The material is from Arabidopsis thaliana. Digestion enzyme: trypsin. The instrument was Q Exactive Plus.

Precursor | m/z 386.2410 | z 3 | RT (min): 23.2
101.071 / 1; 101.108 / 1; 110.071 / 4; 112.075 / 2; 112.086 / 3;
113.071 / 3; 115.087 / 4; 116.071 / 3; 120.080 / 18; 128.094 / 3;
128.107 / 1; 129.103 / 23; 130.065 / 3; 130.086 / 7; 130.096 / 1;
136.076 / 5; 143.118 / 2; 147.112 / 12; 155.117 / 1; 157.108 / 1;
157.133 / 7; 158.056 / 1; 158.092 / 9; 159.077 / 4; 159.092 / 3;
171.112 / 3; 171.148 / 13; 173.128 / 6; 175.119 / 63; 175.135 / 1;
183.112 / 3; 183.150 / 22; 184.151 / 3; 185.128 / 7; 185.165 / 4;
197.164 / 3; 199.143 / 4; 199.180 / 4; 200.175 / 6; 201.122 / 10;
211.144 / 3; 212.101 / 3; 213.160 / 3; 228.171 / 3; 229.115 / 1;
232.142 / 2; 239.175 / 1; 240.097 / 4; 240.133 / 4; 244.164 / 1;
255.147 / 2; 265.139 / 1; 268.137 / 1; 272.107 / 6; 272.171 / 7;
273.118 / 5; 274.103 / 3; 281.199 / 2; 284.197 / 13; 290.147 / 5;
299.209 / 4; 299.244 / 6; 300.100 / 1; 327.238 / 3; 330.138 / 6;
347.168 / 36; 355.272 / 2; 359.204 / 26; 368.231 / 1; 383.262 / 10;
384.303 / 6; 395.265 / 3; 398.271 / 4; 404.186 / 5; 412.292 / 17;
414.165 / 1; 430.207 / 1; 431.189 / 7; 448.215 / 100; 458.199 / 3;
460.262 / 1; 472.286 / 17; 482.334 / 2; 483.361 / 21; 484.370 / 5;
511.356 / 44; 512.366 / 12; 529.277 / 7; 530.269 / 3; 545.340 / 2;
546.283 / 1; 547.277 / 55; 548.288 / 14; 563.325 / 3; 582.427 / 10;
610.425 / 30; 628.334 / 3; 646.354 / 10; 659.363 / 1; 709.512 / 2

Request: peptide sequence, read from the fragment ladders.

The precursor ion at m/z 386.2410 carries charge 3+, so its neutral mass is 1155.701 Da.

The y ladder begins at 19.018 (water plus a proton) and is read from the C-terminus:
y1 175.119: +156.101 = R
y2 290.147: +115.028 = D
y3 347.168: +57.021 = G
y4 448.215: +101.047 = T
y6 646.354: +198.139 = a mass that would fit V + V
From the last y ion to the intact peptide (MH+): 510.35 = a gap of unknown composition

With a proton (1.007) as the starting point, the b ladder from the N-terminus reads:
b2 228.171: +227.164 = a gap that fits K + V (order open)
b3 299.209: +71.038 = A
b4 412.292: +113.083 = L/I
b5 511.356: +99.064 = V
b6 610.425: +99.069 = V

Between the cleavages of b 610.425 and y 448.215, by the precursor mass: 99.08 = V

Together the steps give (227.164 Da)ALVVVTGDR, with each open stretch written as its mass. L = Leu or Ile.

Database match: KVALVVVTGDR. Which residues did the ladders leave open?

KV weighs 227.163, for the gap of 227.164.
Its calculated mass is 1155.698 Da, and the precursor gives 1155.701.

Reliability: near certain
What each peak is: y1 175.12 | y2 290.15 | y3 347.17 | y4 448.22 | y6 646.35 | b2 228.17 | b3 299.21 | b4 412.29 | b5 511.36 | b6 610.43 | y1-H2O 157.11 | y1-NH3 158.09 | y2-NH3 273.12 | y3-NH3 330.14 | y4-H2O 430.21 | y4-NH3 431.19 | y5-H2O 529.28 | y5-H2O^2 265.14 | b2-NH3 211.14 | b3-H2O 281.20 | b4-NH3 395.27 | a1 101.11 | a2 200.18 | internal VA-CO 143.12 | internal AL-CO 157.13 | internal TG 159.08 | internal VA 171.11 | internal VV-CO 171.15 | internal VT-CO 173.13 | internal VT-H2O 183.11 | internal AL 185.13 | internal LV-CO 185.17 | internal VV 199.14 | internal VT 201.12 | internal LV 213.16 | internal TGD 274.10 | internal VAL 284.20 | imm R-NH3 112.09